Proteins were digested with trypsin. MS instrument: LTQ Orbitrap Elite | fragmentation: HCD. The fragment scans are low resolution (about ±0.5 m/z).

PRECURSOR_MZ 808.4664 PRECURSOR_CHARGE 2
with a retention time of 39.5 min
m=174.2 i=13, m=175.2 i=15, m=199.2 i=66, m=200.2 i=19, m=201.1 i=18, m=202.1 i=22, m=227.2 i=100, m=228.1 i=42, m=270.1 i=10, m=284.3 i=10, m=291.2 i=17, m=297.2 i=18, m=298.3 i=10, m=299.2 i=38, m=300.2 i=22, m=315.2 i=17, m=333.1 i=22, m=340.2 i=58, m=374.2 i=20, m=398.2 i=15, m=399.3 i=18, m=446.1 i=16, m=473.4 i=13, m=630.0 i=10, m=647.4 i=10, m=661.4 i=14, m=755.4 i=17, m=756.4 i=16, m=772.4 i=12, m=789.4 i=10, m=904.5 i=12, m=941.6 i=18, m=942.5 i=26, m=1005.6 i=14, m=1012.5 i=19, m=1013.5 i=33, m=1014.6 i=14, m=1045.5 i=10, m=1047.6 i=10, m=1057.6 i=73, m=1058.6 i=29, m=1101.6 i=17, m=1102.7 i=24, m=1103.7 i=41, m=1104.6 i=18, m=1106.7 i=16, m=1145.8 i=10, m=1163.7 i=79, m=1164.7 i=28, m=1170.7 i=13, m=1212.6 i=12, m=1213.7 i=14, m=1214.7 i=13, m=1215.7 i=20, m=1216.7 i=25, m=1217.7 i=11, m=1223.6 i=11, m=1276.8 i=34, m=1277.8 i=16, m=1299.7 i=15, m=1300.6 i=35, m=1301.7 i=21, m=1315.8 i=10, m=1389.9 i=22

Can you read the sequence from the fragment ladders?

Precursor m/z 808.4664 at 2+ works out to 1614.918 Da neutral mass.

y series read C-terminus first; origin at water plus a proton (19.018):
y(n) 374.2: +355.2 = residues left unassigned
y(n) 473.4: +99.2 = V
y(n) 661.4: +188.0 = a gap that may be G + M, or S + T (this step gives no order)
y(n) 789.4: +128.0 = K/Q
y(n) 904.5: +115.1 = D
y(n) 1005.6: +101.1 = T
y(n) 1106.7: +101.1 = T
y(n) 1163.7: +57.0 = G
y(n) 1276.8: +113.1 = L/I
y(n) 1389.9: +113.1 = L/I
From the last y ion up to MH+: 226.0 = a gap that may be E + P, or L/I + L/I (this step gives no order)

For the b series, read from the N-terminus and start from a proton (1.007):
b2 227.2: +226.2 = a gap that may be E + P, or L/I + L/I (this step gives no order)
b3 340.2: +113.0 = L/I

These singly charged ions give only part of the sequence: {226.2}LLGTTD(K/Q){188.0}V{355.2}. I and L are not distinguished.

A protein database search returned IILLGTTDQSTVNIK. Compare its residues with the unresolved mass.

II accounts for the 226.2 gap (calc. 226.168).
ST accounts for the 188.0 gap (calc. 188.080).
NIK accounts for the 355.2 gap (calc. 355.222).
The whole peptide comes to 1614.919 Da, against 1614.918 measured.

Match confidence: almost certain, 99%
Ions assigned: 227.2 b2+, 1163.7 y11+, 199.2 a2+, 340.2 b3+, 1276.8 y12+, 1164.7 y11+ 13C, 1389.9 y13+, 374.2 y3+, 1106.7 y10+, 1277.8 y12+ 13C, 661.4 y6+, 1005.6 y9+, 473.4 y4+, 904.5 y8+, 772.4 y7-NH3+, 789.4 y7+